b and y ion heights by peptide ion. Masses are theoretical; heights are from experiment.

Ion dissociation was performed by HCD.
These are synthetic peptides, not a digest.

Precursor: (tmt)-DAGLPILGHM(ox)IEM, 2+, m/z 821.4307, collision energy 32
<pre>
• 345.197 ... 10 (b1)
• 416.234 ... 3 (b2)
• 473.256 ... 7 (b3)
• 539.220 ... 6 (y4)
• 552.324 ... 66 (b9^2+)
• 586.340 ... 41 (b4)
• 625.842 ... 100 (b10^2+)
• 676.279 ... 7 (y5)
• 682.384 ... 38 (b11^2+)
• 683.393 ... 6 (b5)
• 746.905 ... 43 (b12^2+)
• 796.477 ... 38 (b6)
• 846.385 ... 5 (y7)
• 909.561 ... 25 (b7)
• 966.582 ... 31 (b8)
• 1056.522 ... 5 (y9)
• 1103.641 ... 5 (b9)
</pre>

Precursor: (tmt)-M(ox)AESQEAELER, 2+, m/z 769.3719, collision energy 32
<pre>
• 175.119 ... 100 (y1)
• 304.162 ... 7 (y2)
• 377.206 ... 32 (b1)
• 417.246 ... 54 (y3)
• 448.243 ... 9 (b2)
• 546.288 ... 7 (y4)
• 577.285 ... 26 (b3)
• 617.325 ... 61 (y5)
• 664.317 ... 9 (b4)
• 746.368 ... 11 (y6)
• 792.376 ... 12 (b5)
• 874.427 ... 15 (y7)
• 921.419 ... 27 (b6)
• 961.458 ... 48 (y8)
• 992.456 ... 14 (b7)
• 1090.501 ... 26 (y9)
• 1121.498 ... 39 (b8)
• 1161.538 ... 71 (y10)
• 1234.582 ... 13 (b9)
• 1363.625 ... 25 (b10)
</pre>

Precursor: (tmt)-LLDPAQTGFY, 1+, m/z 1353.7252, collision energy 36
<pre>
• 329.150 ... 1 (y2)
• 343.254 ... 31 (b1)
• 456.338 ... 18 (b2)
• 571.365 ... 100 (b3)
• 668.418 ... 5 (b4)
• 739.455 ... 8 (b5)
• 783.367 ... 1 (y7)
• 867.514 ... 6 (b6)
• 968.561 ... 2 (b7)
• 1025.583 ... 2 (b8)
</pre>

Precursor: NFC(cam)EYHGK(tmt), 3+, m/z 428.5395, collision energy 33
<pre>
• 262.119 ... 4 (b2)
• 285.682 ... 70 (y3^2+)
• 367.213 ... 31 (y4^2+)
• 376.276 ... 12 (y1)
• 431.735 ... 21 (y5^2+)
• 433.297 ... 100 (y2)
• 511.750 ... 53 (y6^2+)
• 570.356 ... 26 (y3)
• 585.284 ... 16 (y7^2+)
• 733.419 ... 7 (y4)
• 862.462 ... 2 (y5)
</pre>

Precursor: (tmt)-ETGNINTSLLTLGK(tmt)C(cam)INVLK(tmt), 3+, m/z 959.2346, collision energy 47
<pre>
• 359.213 ... 65 (b1)
• 376.276 ... 65 (y1)
• 460.260 ... 24 (b2)
• 489.360 ... 30 (y2)
• 517.282 ... 26 (b3)
• 588.428 ... 9 (y3)
• 631.325 ... 100 (b4)
• 695.436 ... 3 (y8^2+)
• 702.471 ... 12 (y4)
• 744.409 ... 37 (b5)
• 815.555 ... 3 (y5)
• 858.452 ... 24 (b6)
• 959.500 ... 9 (b7)
• 975.586 ... 4 (y6)
• 1046.532 ... 11 (b8)
• 1159.616 ... 5 (b9)
• 1272.700 ... 4 (b10)
</pre>

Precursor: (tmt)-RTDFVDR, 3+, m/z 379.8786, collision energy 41
<pre>
• 175.119 ... 100 (y1)
• 193.639 ... 11 (b1^2+)
• 244.163 ... 5 (b2^2+)
• 290.146 ... 28 (y2)
• 301.677 ... 89 (b3^2+)
• 375.211 ... 4 (b4^2+)
• 386.271 ... 2 (b1)
• 389.214 ... 28 (y3)
• 482.258 ... 3 (b6^2+)
• 487.319 ... 3 (b2)
• 536.283 ... 24 (y4)
• 602.346 ... 6 (b3)
• 651.310 ... 5 (y5)
• 749.414 ... 2 (b4)
• 752.357 ... 5 (y6)
</pre>

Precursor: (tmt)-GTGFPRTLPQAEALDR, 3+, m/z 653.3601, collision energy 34
<pre>
• 175.119 ... 100 (y1)
• 287.192 ... 3 (b1)
• 290.146 ... 3 (y2)
• 388.239 ... 3 (b2)
• 403.230 ... 2 (y3)
• 423.245 ... 20 (b6^2+)
• 445.261 ... 5 (b3)
• 450.233 ... 20 (y8^2+)
• 473.769 ... 6 (b7^2+)
• 474.267 ... 22 (y4)
• 506.775 ... 1 (y9^2+)
• 530.311 ... 13 (b8^2+)
• 578.837 ... 2 (b9^2+)
• 592.329 ... 25 (b4)
• 603.310 ... 3 (y5)
• 642.867 ... 17 (b10^2+)
• 674.347 ... 8 (y6)
• 678.385 ... 12 (b11^2+)
• 683.875 ... 4 (y12^2+)
• 742.907 ... 31 (b12^2+)
• 778.425 ... 21 (b13^2+)
• 785.920 ... 3 (y14^2+)
• 802.405 ... 3 (y7)
• 834.967 ... 8 (b14^2+)
• 836.444 ... 3 (y15^2+)
• 892.481 ... 52 (b15^2+)
• 899.458 ... 24 (y8)
• 1012.542 ... 3 (y9)
• 1113.590 ... 4 (y10)
</pre>

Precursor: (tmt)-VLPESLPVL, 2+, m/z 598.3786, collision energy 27
<pre>
• 231.170 ... 3 (y2)
• 328.223 ... 72 (y3)
• 441.307 ... 2 (y4)
• 442.323 ... 8 (b2)
• 668.418 ... 4 (b4)
• 754.435 ... 1 (y7)
• 755.450 ... 24 (b5)
• 867.519 ... 3 (y8)
• 868.534 ... 100 (b6)
• 1064.655 ... 2 (b8)
</pre>

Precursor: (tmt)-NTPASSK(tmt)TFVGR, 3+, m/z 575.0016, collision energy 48
<pre>
• 175.119 ... 87 (y1)
• 232.140 ... 26 (y2)
• 331.209 ... 18 (y3)
• 344.213 ... 100 (b1)
• 445.261 ... 85 (b2)
• 478.277 ... 19 (y4)
• 512.311 ... 3 (y7^2+)
• 542.314 ... 3 (b3)
• 555.827 ... 4 (y8^2+)
• 572.840 ... 16 (b7^2+)
• 579.325 ... 17 (y5)
• 591.346 ... 3 (y9^2+)
• 613.351 ... 17 (b4)
• 623.364 ... 10 (b8^2+)
• 639.872 ... 16 (y10^2+)
• 690.396 ... 2 (y11^2+)
• 696.898 ... 2 (b9^2+)
• 700.383 ... 13 (b5)
• 774.943 ... 2 (b11^2+)
• 787.415 ... 6 (b6)
• 1110.647 ... 3 (y8)
• 1181.684 ... 2 (y9)
• 1278.737 ... 6 (y10)
</pre>

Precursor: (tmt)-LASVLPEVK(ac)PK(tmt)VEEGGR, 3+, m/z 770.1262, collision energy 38
<pre>
• 175.119 ... 22 (y1)
• 289.162 ... 28 (y3)
• 343.254 ... 47 (b1)
• 414.291 ... 21 (b2)
• 418.204 ... 21 (y4)
• 501.323 ... 46 (b3)
• 547.247 ... 8 (y5)
• 550.817 ... 47 (y8^2+)
• 600.392 ... 72 (b4)
• 635.869 ... 27 (y9^2+)
• 646.315 ... 7 (y6)
• 713.476 ... 100 (b5)
• 798.451 ... 70 (y12^2+)
• 832.032 ... 7 (b11^2+)
• 854.993 ... 17 (y13^2+)
• 939.571 ... 22 (b7)
• 946.087 ... 9 (b13^2+)
• 948.044 ... 8 (y15^2+)
• 983.562 ... 11 (y16^2+)
• 1038.640 ... 9 (b8)
• 1067.630 ... 9 (b16^2+)
• 1100.626 ... 52 (y8)
• 1270.732 ... 8 (y9)
• 1369.800 ... 5 (y10)
• 1595.895 ... 18 (y12)
</pre>

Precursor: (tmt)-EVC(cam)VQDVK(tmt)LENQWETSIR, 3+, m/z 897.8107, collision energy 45
<pre>
• 175.119 ... 78 (y1)
• 288.203 ... 15 (y2)
• 359.213 ... 100 (b1)
• 375.235 ... 10 (y3)
• 458.281 ... 50 (b2)
• 476.283 ... 28 (y4)
• 605.325 ... 9 (y5)
• 618.312 ... 59 (b3)
• 638.320 ... 4 (y10^2+)
• 708.900 ... 12 (b8^2+)
• 717.380 ... 22 (b4)
• 765.442 ... 4 (b9^2+)
• 791.405 ... 10 (y6)
• 829.963 ... 6 (b10^2+)
• 845.439 ... 13 (b5)
• 866.483 ... 5 (y12^2+)
• 886.984 ... 6 (b11^2+)
• 919.463 ... 7 (y7)
• 951.014 ... 3 (b12^2+)
• 960.466 ... 55 (b6)
• 1033.506 ... 15 (y8)
• 1059.534 ... 13 (b7)
• 1162.549 ... 10 (y9)
• 1275.633 ... 11 (y10)
</pre>

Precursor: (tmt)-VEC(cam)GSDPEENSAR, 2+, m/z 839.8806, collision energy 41
<pre>
• 175.119 ... 22 (y1)
• 246.156 ... 3 (y2)
• 329.239 ... 16 (b1)
• 333.188 ... 6 (y3)
• 447.231 ... 14 (y4)
• 458.281 ... 15 (b2)
• 576.274 ... 11 (y5)
• 611.244 ... 2 (y11^2+)
• 618.312 ... 6 (b3)
• 675.333 ... 4 (b4)
• 762.365 ... 6 (b5)
• 802.369 ... 100 (y7)
• 877.392 ... 43 (b6)
• 1061.449 ... 3 (y10)
• 1103.488 ... 4 (b8)
• 1221.480 ... 3 (y11)
• 1350.523 ... 2 (y12)
</pre>

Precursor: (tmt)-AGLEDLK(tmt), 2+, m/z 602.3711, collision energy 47
<pre>
• 301.207 ... 73 (b1)
• 358.229 ... 100 (b2)
• 376.276 ... 70 (y1)
• 471.313 ... 39 (b3)
• 489.360 ... 81 (y2)
• 600.355 ... 30 (b4)
• 604.387 ... 15 (y3)
• 715.382 ... 79 (b5)
• 733.429 ... 10 (y4)
• 828.466 ... 4 (b6)
• 903.535 ... 5 (y6)
</pre>

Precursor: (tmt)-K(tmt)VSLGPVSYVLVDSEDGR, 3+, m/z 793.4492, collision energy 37
<pre>
• 175.119 ... 13 (y1)
• 232.140 ... 100 (y2)
• 294.218 ... 9 (b1^2+)
• 343.752 ... 10 (b2^2+)
• 347.167 ... 16 (y3)
• 387.268 ... 46 (b3^2+)
• 443.810 ... 24 (b4^2+)
• 472.321 ... 84 (b5^2+)
• 476.210 ... 3 (y4)
• 520.847 ... 23 (b6^2+)
• 563.242 ... 60 (y5)
• 570.381 ... 59 (b7^2+)
• 587.428 ... 10 (b1)
• 613.897 ... 81 (b8^2+)
• 678.269 ... 19 (y6)
• 695.429 ... 32 (b9^2+)
• 744.963 ... 26 (b10^2+)
• 773.529 ... 9 (b3)
• 777.337 ... 23 (y7)
• 801.505 ... 7 (b11^2+)
• 851.039 ... 1 (b12^2+)
• 886.613 ... 6 (b4)
• 890.421 ... 27 (y8)
• 908.553 ... 2 (b13^2+)
• 943.634 ... 12 (b5)
• 989.490 ... 13 (y9)
• 1074.104 ... 1 (b16^2+)
• 1102.614 ... 1 (b17^2+)
• 1139.755 ... 2 (b7)
• 1152.553 ... 6 (y10)
• 1226.787 ... 2 (b8)
• 1239.585 ... 12 (y11)
• 1338.654 ... 2 (y12)
• 1435.706 ... 2 (y13)
• 1488.919 ... 1 (b10)
• 1492.728 ... 2 (y14)
</pre>